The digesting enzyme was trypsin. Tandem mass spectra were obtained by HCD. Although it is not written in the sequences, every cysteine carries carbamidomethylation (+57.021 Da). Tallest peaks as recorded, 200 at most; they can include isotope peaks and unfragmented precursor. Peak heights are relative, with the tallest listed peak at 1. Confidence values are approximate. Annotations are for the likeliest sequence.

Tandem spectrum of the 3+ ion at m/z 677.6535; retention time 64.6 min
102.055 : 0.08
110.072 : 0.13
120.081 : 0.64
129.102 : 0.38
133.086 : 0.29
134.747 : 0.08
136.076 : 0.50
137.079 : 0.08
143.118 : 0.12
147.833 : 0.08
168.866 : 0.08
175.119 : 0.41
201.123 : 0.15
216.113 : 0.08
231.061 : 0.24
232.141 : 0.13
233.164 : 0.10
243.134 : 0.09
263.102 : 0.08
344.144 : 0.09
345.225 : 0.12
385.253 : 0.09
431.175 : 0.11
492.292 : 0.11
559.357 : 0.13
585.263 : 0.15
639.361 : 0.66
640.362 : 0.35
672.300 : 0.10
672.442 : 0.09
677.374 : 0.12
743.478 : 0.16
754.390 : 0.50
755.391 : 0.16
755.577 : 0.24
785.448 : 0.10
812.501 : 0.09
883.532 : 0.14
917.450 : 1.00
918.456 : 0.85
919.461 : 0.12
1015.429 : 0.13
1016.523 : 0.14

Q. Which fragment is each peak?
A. 917.450 = y7, 918.456 = y7 isotope, 639.361 = y5, 120.081 = immonium F, 136.076 = immonium Y, 754.390 = y6, 175.119 = y1, 640.362 = y5 isotope, 231.061 = b2, 755.391 = y6 isotope, 201.123 = int(LS), 1016.523 = y8, 232.141 = y2, 1015.429 = b11, 919.461 = y7 2nd isotope, 345.225 = y3, 431.175 = b4, 492.292 = y4, 344.144 = b3, 137.079 = immonium Y isotope, 263.102 = int(DF)

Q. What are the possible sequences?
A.
* N(deam)DLSPASSGNAVYDFFIGR, probability 0.98

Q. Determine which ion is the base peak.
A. m/z 917.450 is assigned as y7, that is, the last 7 residues (YDFFIGR), charge 1+.